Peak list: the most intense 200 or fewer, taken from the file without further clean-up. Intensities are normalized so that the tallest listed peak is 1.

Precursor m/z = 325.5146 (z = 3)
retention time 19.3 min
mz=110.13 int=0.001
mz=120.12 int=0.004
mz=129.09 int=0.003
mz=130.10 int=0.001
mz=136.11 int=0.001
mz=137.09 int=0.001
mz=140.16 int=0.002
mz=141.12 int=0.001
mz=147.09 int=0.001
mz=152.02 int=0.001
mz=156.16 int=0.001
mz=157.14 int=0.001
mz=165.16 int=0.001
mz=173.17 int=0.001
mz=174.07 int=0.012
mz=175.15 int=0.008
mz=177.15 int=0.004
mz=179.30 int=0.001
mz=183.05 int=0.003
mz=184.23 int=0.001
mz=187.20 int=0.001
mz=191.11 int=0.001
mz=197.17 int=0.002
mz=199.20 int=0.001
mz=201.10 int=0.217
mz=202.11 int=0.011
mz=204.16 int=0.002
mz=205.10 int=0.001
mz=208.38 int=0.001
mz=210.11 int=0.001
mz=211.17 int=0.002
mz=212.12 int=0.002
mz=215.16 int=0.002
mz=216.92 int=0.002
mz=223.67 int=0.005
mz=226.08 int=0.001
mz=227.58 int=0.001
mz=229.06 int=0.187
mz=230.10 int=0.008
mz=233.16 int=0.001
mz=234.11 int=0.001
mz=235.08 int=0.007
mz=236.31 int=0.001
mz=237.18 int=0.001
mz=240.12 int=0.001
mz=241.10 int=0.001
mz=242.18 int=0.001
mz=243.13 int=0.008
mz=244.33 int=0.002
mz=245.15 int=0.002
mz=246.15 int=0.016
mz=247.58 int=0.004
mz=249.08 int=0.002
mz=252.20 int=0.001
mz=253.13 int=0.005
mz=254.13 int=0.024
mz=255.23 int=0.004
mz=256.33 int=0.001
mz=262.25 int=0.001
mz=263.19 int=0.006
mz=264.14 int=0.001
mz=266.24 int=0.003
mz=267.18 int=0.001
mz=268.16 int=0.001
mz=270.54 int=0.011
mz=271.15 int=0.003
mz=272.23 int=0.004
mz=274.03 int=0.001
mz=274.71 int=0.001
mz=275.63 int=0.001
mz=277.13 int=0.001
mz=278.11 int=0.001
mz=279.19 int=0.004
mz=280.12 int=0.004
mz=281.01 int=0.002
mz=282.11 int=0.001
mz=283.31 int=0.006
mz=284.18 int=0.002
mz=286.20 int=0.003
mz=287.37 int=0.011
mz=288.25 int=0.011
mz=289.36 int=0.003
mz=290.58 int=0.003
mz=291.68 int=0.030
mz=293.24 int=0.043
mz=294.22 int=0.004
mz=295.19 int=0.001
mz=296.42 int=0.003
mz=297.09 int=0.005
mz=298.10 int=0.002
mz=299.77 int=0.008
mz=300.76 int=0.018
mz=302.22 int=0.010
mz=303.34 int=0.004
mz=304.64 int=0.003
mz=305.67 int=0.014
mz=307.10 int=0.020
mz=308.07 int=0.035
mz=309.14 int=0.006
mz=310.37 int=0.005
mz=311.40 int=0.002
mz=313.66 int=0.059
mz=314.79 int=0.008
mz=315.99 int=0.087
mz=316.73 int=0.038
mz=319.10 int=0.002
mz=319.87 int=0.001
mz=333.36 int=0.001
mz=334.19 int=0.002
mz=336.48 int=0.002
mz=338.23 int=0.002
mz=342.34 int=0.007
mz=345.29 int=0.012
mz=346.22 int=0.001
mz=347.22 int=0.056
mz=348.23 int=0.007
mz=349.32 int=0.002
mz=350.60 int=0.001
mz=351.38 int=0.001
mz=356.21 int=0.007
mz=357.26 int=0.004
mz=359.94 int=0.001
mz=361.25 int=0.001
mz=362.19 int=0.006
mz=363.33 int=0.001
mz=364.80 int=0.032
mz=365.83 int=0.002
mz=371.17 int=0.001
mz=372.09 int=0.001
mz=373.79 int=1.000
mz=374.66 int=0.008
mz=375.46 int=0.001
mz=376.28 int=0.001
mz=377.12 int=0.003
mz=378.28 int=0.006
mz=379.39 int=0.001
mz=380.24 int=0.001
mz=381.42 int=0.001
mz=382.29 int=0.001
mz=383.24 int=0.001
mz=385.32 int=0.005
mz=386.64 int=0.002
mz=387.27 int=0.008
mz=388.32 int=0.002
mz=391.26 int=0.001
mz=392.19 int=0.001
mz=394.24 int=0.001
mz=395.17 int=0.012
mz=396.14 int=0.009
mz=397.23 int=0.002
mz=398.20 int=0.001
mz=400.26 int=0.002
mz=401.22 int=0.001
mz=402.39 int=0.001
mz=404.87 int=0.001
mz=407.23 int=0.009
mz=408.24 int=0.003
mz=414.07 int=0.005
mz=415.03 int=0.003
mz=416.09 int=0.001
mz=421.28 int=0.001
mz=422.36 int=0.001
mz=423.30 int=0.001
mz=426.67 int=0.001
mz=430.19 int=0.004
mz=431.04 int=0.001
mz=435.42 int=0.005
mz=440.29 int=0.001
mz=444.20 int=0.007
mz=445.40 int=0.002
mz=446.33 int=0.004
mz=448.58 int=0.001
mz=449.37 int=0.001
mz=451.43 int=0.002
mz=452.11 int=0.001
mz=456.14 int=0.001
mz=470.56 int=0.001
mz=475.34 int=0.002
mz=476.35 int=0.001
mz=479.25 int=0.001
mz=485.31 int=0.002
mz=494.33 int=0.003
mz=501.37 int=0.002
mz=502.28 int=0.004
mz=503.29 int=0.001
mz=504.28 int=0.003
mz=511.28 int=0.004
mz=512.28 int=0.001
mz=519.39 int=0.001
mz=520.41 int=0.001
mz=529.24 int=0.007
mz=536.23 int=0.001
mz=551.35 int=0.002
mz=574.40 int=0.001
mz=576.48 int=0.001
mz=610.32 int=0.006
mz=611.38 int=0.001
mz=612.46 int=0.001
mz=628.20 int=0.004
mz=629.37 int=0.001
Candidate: DLGDKVTAR (confident, 99%)
Calculated mass: 973.5193 Da | Matched intensity: 62% | From protein: Biotin-dependent acyl-coenzyme A carboxylase alpha3 subunit (accA3, P96890) | Taxon: Mycobacterium tuberculosis | Observed mass: 973.522 Da
Peaks accounted for:
373.79	y_7++
201.10	b_4++ or a_2+
229.06	b_2+
347.22	y_3+
364.80	y_7-H2O++

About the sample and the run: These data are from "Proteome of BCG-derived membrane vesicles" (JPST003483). The sample was obtained from Mycobacterium tuberculosis variant bovis BCG. Sample conditions: strain: BCG; material: membrane vesicles; extract: SDS-PAGE in-gel tryptic digest. The peptides come from proteins digested with trypsin. Instrument used: LTQ Orbitrap Velos Pro. The fragment scans are low resolution (about ±0.5 m/z).